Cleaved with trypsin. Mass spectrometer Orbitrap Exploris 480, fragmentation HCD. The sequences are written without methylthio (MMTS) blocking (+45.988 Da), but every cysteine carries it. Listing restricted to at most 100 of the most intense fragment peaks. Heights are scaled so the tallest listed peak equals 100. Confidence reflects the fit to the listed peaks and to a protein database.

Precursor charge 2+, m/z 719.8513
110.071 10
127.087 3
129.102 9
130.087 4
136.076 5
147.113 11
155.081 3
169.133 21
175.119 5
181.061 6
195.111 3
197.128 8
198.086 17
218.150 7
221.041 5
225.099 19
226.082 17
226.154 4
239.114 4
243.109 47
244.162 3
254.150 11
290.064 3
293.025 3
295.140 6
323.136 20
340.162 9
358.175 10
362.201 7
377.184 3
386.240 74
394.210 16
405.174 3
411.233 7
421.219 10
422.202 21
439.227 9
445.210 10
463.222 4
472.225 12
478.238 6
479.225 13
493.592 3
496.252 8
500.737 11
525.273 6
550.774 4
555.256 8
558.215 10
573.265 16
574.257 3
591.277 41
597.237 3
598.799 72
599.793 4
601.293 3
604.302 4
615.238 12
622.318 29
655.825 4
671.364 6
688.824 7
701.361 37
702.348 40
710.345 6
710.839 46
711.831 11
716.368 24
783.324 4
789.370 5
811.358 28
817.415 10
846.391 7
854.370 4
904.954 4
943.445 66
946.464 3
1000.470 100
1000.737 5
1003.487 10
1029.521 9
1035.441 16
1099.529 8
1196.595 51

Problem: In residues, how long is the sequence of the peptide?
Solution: 16 residues long.

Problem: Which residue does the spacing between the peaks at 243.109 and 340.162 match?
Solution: That is a gap of 97.053, so it matches proline (P) (residue mass 97.053).

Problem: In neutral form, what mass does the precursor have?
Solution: 1437.688 Da, from (m/z − 1.00728) × 2.

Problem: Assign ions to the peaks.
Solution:
- 147.113: y1
- 218.150: y2
- 386.240: y4
- 702.348: y8
- 789.370: y9
- 846.391: y10
- 943.445: y11
- 472.225: y11(2+)
- 1000.470: y12
- 500.737: y12(2+)
- 1099.529: y13
- 1196.595: y14
- 598.799: y14(2+)
- 655.825: y15(2+)
- 243.109: b2
- 340.162: b3
- 439.227: b4
- 496.252: b5
- 129.102: y1-H2O
- 130.087: y1-NH3
- 463.222: y11-H2O(2+)
- 225.099: b2-H2O
- 226.082: b2-NH3
- 323.136: b3-NH3
- 421.219: b4-H2O
- 422.202: b4-NH3
- 478.238: b5-H2O
- 479.225: b5-NH3
- 1035.441: b12-H2O
- 411.233: a4
- 710.839: precursor-H2O(2+)
- 127.087: internal GP-CO
- 155.081: internal GP
- 169.133: internal PV-CO
- 197.128: internal PV
- 254.150: internal PVG

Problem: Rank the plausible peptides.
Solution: QNPVGPGSSGGDPAAK 99%